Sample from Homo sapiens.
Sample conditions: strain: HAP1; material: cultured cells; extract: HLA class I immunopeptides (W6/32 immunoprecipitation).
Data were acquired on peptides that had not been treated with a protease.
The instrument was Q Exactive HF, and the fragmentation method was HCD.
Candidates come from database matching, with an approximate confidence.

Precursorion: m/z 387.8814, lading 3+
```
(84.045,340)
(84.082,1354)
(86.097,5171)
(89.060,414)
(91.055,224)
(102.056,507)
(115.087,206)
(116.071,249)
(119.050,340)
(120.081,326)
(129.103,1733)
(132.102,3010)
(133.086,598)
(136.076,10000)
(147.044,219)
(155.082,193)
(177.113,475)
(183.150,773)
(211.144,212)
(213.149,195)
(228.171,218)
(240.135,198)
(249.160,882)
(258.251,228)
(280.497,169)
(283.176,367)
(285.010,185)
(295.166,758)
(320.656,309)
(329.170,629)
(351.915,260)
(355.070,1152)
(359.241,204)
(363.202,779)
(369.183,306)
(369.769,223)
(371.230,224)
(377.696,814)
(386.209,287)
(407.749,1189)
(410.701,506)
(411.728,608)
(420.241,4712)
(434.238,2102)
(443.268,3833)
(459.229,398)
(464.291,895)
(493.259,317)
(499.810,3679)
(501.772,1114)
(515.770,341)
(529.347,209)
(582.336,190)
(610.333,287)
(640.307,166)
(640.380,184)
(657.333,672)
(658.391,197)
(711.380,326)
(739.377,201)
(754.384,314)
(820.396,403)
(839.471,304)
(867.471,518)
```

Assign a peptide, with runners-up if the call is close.
- KEQRDPIYL - 99%

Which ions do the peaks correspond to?
immonium E-H2O: 84.045
immonium K-NH3: 84.082
immonium L/I: 86.097
immonium E: 102.056
y1: 132.102
immonium Y: 136.076
int(PI-CO): 183.150
int(PI): 211.144
b2-H2O: 240.135
y2: 295.166
b5-NH3²⁺: 320.656
b5²⁺: 329.170
b6²⁺: 377.696
b7²⁺: 434.238
b8²⁺: 515.770
b5-NH3: 640.307
b5: 657.333
b6: 754.384
a7: 839.471
b7: 867.471

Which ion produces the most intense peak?
m/z 136.076 is immonium Y: the immonium ion of tyrosine.

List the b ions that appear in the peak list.
b5, b6, b7 and b8.

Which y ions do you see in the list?
y1 and y2.

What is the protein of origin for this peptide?
Disks large homolog 5 (DLG5, Q8TDM6), residues 1849 to 1857.